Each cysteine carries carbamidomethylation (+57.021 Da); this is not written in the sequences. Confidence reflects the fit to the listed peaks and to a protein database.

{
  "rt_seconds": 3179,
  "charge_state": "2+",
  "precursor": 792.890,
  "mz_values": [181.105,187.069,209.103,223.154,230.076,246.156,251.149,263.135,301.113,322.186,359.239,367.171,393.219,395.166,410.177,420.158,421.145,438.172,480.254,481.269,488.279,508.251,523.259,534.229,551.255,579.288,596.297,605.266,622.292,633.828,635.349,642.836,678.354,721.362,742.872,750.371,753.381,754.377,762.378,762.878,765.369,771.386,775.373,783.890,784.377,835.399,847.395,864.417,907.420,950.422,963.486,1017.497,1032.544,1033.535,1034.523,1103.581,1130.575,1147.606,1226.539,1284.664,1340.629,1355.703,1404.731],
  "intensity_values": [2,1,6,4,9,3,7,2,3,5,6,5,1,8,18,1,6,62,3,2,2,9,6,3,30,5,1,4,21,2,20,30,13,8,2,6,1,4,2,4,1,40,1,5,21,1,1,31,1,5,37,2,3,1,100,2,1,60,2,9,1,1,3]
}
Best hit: (carb)-GEAHLAVNDFELAR, probability 99%
Modified residues: carbamylation on the N-terminus | Elemental formula: C68H105N21O23 | Calculated monoisotopic mass: 1583.7692 Da | Explained intensity: 83% | Taxon: Homo sapiens
Peak labels:
  246.156 y2
  359.239 y3
  488.279 y4
  635.349 y5
  750.371 y6
  864.417 y7
  963.486 y8
  1034.523 y9
  1147.606 y10
  1284.664 y11
  642.836 y11^2
  1355.703 y12
  678.354 y12^2
  742.872 y13^2
  230.076 b2
  301.113 b3
  438.172 b4
  551.255 b5
  622.292 b6
  721.362 b7
  835.399 b8
  950.422 b9
  1226.539 b11
  847.395 y7-NH3
  1017.497 y9-NH3
  1130.575 y10-NH3
  633.828 y11-H2O^2
  420.158 b4-H2O
  605.266 b11-NH3^2
  410.177 a4
  523.259 a5
  783.890 precursor-H2O^2
  784.377 precursor-NH3^2
  209.103 internal AH
  223.154 internal HL-CO
  251.149 internal HL
  322.186 internal AHL

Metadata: The specimen is from Homo sapiens. Sample details: strain: BT-474; material: cultured breast cancer cells; extract: full proteome, hydrophilic strong anion exchange fractionation; fraction: 14. Proteins were proteolysed with trypsin. Fragment ions were generated by HCD.